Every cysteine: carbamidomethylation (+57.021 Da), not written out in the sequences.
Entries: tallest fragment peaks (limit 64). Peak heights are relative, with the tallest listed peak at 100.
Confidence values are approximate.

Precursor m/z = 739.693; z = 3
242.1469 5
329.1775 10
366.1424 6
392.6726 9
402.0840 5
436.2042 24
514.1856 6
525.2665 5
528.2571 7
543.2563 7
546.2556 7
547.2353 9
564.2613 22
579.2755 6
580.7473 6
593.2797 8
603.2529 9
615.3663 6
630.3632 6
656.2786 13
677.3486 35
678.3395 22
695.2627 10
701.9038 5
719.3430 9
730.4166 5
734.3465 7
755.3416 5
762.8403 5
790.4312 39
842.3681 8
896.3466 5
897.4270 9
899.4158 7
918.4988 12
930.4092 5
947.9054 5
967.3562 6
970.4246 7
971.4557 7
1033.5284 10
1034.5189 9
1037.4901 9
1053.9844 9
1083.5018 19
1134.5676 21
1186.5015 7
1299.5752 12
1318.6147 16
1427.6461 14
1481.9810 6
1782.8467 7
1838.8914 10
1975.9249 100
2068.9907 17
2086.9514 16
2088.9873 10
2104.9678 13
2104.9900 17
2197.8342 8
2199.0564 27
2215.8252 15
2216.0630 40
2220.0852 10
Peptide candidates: none found

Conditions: The sample was taken from Homo sapiens. The proteins had been digested by trypsin. Analysis was carried out on timsTOF Pro. These are deconvoluted peaks, so an ion of higher charge, the precursor included, can appear at its 1+ m/z.